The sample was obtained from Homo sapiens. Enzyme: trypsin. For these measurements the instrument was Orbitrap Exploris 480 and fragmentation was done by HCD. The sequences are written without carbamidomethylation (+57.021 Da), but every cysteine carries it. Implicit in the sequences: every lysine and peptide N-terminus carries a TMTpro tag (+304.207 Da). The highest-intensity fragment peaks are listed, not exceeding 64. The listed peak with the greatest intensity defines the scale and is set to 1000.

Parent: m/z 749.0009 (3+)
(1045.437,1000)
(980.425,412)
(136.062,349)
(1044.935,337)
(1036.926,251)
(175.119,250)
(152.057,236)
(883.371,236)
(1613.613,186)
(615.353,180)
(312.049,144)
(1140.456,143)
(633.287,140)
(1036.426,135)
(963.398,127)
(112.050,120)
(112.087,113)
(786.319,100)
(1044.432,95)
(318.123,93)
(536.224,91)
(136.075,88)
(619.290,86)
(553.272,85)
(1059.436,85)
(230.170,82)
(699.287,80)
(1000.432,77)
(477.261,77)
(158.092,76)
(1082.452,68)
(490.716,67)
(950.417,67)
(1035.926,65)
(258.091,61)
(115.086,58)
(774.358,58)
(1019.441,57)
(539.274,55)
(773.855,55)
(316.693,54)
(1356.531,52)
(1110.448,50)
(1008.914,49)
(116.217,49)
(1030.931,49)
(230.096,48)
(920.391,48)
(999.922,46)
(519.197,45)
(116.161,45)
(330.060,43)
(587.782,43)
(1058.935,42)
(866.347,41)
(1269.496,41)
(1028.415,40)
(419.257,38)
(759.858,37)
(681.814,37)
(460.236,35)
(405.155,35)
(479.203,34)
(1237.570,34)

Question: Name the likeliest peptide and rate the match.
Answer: NGRPCSECPPSYGGSCR, probability 99%

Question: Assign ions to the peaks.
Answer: 112.09 is imm R-NH3; 136.08 is imm Y; 158.09 is y1-NH3; 175.12 is y1; 230.10 is int PC-CO; 258.09 is int PC; 316.69 is b3 2+; 318.12 is y2-NH3; 405.16 is y3-NH3; 419.26 is b1; 479.20 is y4; 490.72 is y9 2+; 519.20 is y5-NH3; 536.22 is y5; 553.27 is b7 2+; 615.35 is b3-NH3; 633.29 is b8 2+; 681.81 is b9 2+; 699.29 is y6; 773.86 is b11 2+; 774.36 is b11 2+ isotope; 786.32 is y7; 866.35 is y8-NH3; 883.37 is y8; 963.40 is y9-NH3; 980.43 is y9; 1140.46 is y10; 1269.50 is y11; 1356.53 is y12; 1613.61 is y14

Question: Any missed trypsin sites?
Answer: No site was missed.

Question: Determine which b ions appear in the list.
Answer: b1, b3, b7, b8, b9 and b11.

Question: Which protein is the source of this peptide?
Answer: Cysteine-rich secretory protein LCCL domain-containing 2 (CRISPLD2, Q9H0B8), residues 214 to 230.